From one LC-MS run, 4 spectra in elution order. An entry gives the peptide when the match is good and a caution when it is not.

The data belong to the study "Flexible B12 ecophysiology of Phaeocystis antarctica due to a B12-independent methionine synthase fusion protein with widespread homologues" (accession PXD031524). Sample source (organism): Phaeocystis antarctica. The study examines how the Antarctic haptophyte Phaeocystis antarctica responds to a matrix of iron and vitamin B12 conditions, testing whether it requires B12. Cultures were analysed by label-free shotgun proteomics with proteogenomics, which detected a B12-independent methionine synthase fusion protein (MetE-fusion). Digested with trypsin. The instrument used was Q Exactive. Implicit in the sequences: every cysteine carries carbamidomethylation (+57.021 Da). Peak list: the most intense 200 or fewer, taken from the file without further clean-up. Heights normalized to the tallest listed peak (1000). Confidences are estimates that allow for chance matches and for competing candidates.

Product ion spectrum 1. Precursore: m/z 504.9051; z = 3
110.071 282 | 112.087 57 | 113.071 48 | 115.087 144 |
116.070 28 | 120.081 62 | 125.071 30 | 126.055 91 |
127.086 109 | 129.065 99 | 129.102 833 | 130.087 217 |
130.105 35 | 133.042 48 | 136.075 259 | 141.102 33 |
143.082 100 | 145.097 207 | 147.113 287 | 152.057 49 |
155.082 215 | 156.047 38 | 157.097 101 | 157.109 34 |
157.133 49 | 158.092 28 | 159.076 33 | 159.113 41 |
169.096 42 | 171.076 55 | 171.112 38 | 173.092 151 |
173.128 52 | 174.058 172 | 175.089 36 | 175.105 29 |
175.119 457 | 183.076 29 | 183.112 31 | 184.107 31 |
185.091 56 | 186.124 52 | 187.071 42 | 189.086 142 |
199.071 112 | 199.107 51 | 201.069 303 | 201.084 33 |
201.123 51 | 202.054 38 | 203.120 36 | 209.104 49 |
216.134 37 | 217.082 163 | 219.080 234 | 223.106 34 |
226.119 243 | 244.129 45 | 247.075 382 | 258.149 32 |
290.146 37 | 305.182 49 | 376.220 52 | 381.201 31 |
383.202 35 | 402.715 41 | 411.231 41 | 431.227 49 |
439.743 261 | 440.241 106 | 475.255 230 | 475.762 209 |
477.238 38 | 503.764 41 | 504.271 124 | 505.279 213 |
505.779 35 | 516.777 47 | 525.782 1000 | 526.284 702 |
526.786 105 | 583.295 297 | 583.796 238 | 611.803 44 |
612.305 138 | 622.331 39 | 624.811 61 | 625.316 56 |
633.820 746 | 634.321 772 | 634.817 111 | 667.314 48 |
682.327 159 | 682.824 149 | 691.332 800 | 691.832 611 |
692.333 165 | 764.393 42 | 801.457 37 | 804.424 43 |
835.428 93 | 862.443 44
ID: MDTDTAGPYSK(+42.05)ER (0.85)
Precursor error: +0.6 ppm; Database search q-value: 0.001; From protein: Tr-type G domain-containing protein (PANT1444_LOCUS10410, A0A7S0ELL7); Position in protein: 163-175; Organism: Phaeocystis antarctica
Fragment ions: 525.782 -> y9++, 691.332 -> y12++, 634.321 -> y11++ isotope, 633.820 -> y11++, 526.284 -> y9++ isotope, 691.832 -> y12++ isotope, 175.119 -> y1+, 247.075 -> b2+, 583.295 -> y10++, 439.743 -> y7++, 136.075 -> immonium Y, 226.119 -> int. AGP, 583.796 -> y10++ isotope, 219.080 -> a2+, 475.255 -> y8++, 155.082 -> int. GP, 145.097 -> int. TA-CO, 692.333 -> y12++ 2nd isotope, 217.082 -> int. DT, 682.327 -> y12-H2O++, 173.092 -> int. TA, 682.824 -> y12-H2O++ isotope, 189.086 -> int. DT-CO, 199.071 -> int. DT-H2O, 634.817 -> y11++ 2nd isotope, 127.086 -> int. GP-CO, 440.241 -> y7++ isotope, 526.786 -> y9++ 2nd isotope, 129.065 -> int. AG, 624.811 -> y11-H2O++, 112.087 -> immonium R-NH3, 625.316 -> y11-H2O++ isotope, 431.227 -> y7-NH3++, 516.777 -> y9-H2O++, 804.424 -> y6-NH3+, 402.715 -> y6-NH3++, 411.231 -> y6++, 157.109 -> y1-H2O+, 158.092 -> y1-NH3+

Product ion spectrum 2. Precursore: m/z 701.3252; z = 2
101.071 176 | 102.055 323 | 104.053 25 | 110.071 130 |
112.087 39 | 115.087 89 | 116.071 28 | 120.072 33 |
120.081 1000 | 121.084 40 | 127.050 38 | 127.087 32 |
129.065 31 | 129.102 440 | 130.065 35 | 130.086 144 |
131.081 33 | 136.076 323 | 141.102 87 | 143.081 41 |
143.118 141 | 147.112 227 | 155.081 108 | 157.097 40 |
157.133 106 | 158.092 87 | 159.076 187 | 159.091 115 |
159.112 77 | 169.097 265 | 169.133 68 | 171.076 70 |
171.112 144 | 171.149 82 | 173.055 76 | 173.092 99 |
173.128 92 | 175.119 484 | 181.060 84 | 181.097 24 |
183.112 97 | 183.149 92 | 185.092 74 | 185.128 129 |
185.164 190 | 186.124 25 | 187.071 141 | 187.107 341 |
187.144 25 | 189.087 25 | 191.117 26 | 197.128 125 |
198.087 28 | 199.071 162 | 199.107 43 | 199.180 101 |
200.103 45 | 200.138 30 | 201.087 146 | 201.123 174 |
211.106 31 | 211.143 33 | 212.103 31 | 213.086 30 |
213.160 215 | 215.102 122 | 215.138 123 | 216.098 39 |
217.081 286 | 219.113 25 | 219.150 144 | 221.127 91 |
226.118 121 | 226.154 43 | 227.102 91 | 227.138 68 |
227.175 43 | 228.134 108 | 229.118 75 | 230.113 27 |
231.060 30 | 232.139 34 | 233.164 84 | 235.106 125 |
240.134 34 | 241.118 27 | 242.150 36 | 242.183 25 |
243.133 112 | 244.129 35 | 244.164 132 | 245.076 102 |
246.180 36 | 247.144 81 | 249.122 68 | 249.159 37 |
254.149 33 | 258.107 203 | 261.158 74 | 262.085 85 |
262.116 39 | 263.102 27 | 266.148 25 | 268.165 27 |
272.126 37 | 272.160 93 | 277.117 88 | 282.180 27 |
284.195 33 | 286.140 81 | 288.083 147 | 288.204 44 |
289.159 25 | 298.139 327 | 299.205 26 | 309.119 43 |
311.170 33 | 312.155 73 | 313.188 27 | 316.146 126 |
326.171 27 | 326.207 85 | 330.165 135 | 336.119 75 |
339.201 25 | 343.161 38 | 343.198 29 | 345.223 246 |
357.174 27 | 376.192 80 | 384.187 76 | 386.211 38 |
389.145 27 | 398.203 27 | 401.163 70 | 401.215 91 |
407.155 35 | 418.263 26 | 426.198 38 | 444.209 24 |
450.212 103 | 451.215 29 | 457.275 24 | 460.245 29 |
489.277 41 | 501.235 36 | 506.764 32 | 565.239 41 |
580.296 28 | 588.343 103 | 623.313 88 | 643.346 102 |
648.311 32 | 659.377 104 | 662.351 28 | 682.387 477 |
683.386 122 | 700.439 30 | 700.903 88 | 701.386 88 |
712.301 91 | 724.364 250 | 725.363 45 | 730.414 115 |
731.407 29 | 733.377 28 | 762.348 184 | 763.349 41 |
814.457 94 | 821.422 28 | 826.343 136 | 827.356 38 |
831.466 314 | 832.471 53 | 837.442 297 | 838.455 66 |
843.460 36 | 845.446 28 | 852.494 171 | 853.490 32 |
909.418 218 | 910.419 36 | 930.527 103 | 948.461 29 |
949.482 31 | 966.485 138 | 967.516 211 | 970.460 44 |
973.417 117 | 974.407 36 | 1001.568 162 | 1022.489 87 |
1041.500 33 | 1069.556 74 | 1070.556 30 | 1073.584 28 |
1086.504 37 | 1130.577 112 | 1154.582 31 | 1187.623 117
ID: GDDFELTYDGLR picked at isotope +1 (0.95)
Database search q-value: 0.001; From protein: Aminopeptidase N-like N-terminal domain-containing protein (PANT1444_LOCUS581, A0A7S0DWZ7); Position in protein: 11-22; Organism: Phaeocystis antarctica
Fragment ions: 120.081 -> immonium F, 175.119 -> y1+, 102.055 -> immonium E, 136.076 -> immonium Y, 837.442 -> y7+, 724.364 -> y6+, 345.223 -> y3+, 288.083 -> b3+, 966.485 -> y8+, 623.313 -> y5+, 158.092 -> y1-NH3+, 286.140 -> int. DGL, 173.055 -> b2+, 336.119 -> int. YDG, 725.363 -> y6+ isotope, 288.204 -> y2+, 121.084 -> immonium F isotope, 112.087 -> immonium R-NH3, 460.245 -> y4+

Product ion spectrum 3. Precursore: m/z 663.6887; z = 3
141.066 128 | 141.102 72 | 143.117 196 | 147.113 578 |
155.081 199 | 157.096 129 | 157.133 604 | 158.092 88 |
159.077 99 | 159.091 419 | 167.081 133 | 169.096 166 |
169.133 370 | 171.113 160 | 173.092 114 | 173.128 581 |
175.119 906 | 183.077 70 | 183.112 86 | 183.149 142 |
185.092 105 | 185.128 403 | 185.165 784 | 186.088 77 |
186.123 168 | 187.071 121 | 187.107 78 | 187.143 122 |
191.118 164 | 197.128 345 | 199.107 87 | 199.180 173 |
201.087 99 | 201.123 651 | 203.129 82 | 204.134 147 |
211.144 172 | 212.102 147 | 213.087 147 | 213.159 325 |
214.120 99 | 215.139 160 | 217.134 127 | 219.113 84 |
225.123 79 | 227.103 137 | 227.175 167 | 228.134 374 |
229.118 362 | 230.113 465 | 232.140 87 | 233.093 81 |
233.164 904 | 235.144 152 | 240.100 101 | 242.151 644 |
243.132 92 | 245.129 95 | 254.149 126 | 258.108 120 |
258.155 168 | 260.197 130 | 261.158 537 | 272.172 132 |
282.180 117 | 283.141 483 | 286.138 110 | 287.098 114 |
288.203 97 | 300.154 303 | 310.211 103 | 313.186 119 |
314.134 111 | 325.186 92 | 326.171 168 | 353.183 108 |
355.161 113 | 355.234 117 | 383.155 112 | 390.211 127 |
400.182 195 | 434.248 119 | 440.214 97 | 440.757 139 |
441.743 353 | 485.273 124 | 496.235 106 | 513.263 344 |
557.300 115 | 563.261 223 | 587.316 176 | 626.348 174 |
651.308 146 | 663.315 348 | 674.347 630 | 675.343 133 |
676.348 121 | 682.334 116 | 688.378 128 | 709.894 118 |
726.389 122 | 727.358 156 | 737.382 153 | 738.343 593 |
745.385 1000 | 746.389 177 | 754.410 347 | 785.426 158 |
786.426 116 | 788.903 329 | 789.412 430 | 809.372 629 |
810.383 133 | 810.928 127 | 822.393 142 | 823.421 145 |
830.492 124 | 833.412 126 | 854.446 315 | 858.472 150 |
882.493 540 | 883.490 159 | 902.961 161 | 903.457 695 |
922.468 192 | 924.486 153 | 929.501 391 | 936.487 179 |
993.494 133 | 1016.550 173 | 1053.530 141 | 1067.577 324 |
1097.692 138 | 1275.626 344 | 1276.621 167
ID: INGDLLQLQALASSLEM(+15.99)R picked at isotope +1 (0.98)
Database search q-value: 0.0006; From protein: Calmodulin (PANT1444_LOCUS21147, A0A7S0I5E3); Position in protein: 325-342; Organism: Phaeocystis antarctica
Fragment ions: 745.385 -> y7-CH4SO+, 175.119 -> y1+, 674.347 -> y6-CH4SO+, 809.372 -> y7+, 738.343 -> y6+, 929.501 -> y9-CH4SO+, 228.134 -> b2+, 754.410 -> b7+, 513.263 -> b5+, 400.182 -> b4+, 922.468 -> y8+, 746.389 -> y7-CH4SO+ isotope, 587.316 -> y5-CH4SO+, 626.348 -> b6+, 258.155 -> y2-CH4SO+, 737.382 -> b7-NH3+, 651.308 -> y5+, 993.494 -> y9+, 485.273 -> a5+, 383.155 -> b4-NH3+, 496.235 -> b5-NH3+, 158.092 -> y1-NH3+

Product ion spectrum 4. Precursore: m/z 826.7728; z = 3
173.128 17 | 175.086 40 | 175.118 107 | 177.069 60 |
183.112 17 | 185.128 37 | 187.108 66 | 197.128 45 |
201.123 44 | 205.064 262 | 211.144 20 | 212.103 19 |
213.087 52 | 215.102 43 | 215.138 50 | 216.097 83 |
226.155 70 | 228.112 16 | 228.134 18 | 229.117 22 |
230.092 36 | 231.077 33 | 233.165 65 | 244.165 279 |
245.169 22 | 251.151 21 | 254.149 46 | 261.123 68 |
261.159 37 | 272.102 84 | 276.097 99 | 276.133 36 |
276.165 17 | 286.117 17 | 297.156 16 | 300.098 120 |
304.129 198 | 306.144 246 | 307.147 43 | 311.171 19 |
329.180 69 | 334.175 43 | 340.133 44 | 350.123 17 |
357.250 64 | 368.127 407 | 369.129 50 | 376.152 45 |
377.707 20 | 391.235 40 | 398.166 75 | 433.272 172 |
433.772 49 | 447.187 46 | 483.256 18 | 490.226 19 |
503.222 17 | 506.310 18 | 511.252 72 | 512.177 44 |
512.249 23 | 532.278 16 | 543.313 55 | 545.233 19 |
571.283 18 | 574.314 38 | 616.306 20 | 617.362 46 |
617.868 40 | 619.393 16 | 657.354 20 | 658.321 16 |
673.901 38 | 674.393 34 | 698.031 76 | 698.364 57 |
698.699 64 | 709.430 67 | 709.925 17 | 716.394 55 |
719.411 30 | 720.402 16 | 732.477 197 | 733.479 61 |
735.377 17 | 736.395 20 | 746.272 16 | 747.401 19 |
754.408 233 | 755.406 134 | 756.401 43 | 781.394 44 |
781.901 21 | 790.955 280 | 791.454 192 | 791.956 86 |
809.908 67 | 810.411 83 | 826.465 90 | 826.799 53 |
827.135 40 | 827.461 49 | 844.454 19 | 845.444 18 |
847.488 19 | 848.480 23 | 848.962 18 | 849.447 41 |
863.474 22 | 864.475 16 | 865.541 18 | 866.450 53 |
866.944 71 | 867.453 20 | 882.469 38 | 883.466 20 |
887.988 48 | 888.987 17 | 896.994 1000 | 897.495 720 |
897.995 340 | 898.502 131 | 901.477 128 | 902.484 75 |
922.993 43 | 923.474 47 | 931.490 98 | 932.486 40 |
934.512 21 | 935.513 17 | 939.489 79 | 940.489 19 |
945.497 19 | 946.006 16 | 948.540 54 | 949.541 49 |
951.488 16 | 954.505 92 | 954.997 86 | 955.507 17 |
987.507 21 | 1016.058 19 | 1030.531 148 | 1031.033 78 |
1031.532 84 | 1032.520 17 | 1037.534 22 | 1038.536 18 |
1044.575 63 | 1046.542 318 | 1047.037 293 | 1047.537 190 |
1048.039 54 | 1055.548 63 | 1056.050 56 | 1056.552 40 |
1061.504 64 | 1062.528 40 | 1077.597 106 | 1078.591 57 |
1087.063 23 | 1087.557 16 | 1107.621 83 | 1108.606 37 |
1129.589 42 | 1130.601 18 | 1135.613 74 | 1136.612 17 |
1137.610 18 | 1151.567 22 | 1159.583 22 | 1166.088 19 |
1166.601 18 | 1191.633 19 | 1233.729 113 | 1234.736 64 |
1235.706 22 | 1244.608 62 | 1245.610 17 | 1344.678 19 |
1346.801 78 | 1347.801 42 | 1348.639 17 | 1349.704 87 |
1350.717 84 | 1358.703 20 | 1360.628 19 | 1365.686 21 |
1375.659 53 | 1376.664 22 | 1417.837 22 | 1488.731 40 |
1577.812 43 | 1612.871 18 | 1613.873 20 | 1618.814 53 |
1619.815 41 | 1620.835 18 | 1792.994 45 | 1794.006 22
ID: no peptide assigned